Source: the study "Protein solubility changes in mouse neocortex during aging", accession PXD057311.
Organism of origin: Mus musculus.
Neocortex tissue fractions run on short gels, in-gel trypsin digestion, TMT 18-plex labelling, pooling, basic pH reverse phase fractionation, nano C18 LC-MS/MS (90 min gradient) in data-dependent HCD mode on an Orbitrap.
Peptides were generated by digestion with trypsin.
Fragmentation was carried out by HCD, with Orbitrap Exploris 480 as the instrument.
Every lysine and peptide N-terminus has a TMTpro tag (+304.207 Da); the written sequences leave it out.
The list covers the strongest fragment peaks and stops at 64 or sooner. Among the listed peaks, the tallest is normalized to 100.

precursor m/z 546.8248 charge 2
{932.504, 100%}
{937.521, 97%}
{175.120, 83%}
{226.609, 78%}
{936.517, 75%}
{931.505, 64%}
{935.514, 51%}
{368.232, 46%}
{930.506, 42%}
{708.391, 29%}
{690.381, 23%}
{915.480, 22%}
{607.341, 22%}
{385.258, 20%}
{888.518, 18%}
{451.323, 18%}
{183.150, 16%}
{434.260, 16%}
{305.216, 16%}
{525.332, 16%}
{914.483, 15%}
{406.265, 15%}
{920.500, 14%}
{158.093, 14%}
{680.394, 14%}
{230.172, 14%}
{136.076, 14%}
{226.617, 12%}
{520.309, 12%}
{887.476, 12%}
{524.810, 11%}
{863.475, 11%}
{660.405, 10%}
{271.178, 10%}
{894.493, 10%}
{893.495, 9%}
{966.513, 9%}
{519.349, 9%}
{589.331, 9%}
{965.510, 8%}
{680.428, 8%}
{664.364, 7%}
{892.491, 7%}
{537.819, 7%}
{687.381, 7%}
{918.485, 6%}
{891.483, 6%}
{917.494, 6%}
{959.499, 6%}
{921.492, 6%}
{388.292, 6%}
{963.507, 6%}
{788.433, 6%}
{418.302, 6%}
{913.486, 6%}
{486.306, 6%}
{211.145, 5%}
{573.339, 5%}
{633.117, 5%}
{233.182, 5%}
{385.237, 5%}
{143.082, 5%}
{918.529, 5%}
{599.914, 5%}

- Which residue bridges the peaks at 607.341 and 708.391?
  The spacing of 101.050 matches threonine (T), whose residue mass is 101.048.

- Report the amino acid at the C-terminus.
  Residue: arginine (R).

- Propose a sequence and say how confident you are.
  TNSTPLR
Confidence in the match: 99%

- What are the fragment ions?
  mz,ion
175.120,y1
368.232,y3-NH3
708.391,b4
690.381,b4-H2O
607.341,b3
385.258,y3
305.216,cleaved tag
406.265,b1
158.093,y1-NH3
680.394,a4
520.309,b2
271.178,y2-NH3
589.331,b3-H2O
537.819,precursor-H2O 2+
687.381,y6
486.306,y4
573.339,y5
918.529,b6

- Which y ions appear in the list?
  y1, y3, y4, y5 and y6.

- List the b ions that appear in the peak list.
  b1, b2, b3, b4 and b6.